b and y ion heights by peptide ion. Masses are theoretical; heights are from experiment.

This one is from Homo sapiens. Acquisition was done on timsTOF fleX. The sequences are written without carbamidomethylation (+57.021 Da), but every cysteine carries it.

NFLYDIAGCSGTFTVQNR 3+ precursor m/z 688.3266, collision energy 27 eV
<peaks>
375.203;59 "b3"
382.706;100 "y6^2+"
538.266;38 "b4"
617.337;53 "y5"
649.301;49 "y12^2+"
763.357;87 "y14^2+"
764.405;66 "y6"
837.414;44 "b7"
865.453;26 "y7"
894.436;34 "b8"
1297.595;29 "y12"
</peaks>

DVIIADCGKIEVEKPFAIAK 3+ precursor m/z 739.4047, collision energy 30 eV
<peaks>
328.187;44 "b3"
512.308;49 "b5"
795.440;59 "y14^2+"
844.387;69 "b8"
852.953;27 "y15^2+"
888.472;60 "y16^2+"
945.014;100 "y17^2+"
1001.556;48 "y18^2+"
1002.598;71 "y9"
1244.725;49 "y11"
</peaks>

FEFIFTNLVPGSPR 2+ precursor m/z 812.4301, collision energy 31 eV
<peaks>
277.118;49 "b2"
416.225;96 "y4"
424.187;72 "b3"
513.278;65 "y5"
537.271;36 "b4"
612.346;48 "y6"
684.339;50 "b5"
785.387;81 "b6"
839.473;18 "y8"
940.521;48 "y9"
1012.514;100 "b8"
1087.589;43 "y10"
1111.582;23 "b9"
1347.742;96 "y12"
</peaks>

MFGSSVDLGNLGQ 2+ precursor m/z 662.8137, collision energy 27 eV
<peaks>
279.116;67 "b2"
317.182;85 "y3"
431.225;80 "y4"
488.246;78 "y5"
601.330;100 "y6"
609.270;75 "b6"
716.357;84 "y7"
724.297;71 "b7"
815.426;33 "y8"
837.381;83 "b8"
902.458;49 "y9"
1008.445;74 "b10"
1121.530;36 "b11"
1178.551;24 "b12"
</peaks>

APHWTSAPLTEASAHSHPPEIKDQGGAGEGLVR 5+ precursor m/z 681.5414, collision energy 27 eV
<peaks>
444.293;62 "y4"
531.772;57 "b10^2+"
701.394;100 "y7"
751.352;34 "b7"
811.928;67 "y16^2+"
815.437;45 "y9"
961.489;30 "b9"
</peaks>

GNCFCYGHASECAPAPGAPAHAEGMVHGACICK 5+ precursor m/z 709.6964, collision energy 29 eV
<peaks>
332.102;100 "b3"
423.191;69 "y7^2+"
534.195;86 "b9^2+"
566.757;83 "y10^2+"
666.797;53 "y12^2+"
708.317;63 "y6"
722.247;89 "b12^2+"
757.766;74 "b13^2+"
802.265;41 "b6"
806.292;32 "b14^2+"
819.371;60 "y15^2+"
841.811;86 "b15^2+"
845.376;25 "y7"
883.400;66 "y17^2+"
931.927;42 "y18^2+"
944.444;23 "y8"
1015.971;50 "y20^2+"
1067.382;45 "b9"
1132.506;42 "y10"
1283.457;32 "b11"
1469.645;10 "y13"
1514.525;67 "b13"
</peaks>

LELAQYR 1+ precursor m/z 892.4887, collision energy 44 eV
<peaks>
243.134;88 "b2"
356.218;21 "b3"
466.241;18 "y3"
537.278;38 "y4"
555.314;29 "b5"
650.362;100 "y5"
718.377;70 "b6"
779.405;27 "y6"
</peaks>

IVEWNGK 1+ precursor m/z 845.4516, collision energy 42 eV
<peaks>
318.177;42 "y3"
342.202;43 "b3"
504.257;58 "y4"
528.282;32 "b4"
633.299;100 "y5"
642.325;64 "b5"
699.346;32 "b6"
</peaks>

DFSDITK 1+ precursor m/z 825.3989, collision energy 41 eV
<peaks>
248.160;98 "y2"
263.103;68 "b2"
350.135;100 "b3"
465.162;73 "b4"
563.304;70 "y5"
578.246;65 "b5"
679.293;68 "b6"
710.372;60 "y6"
</peaks>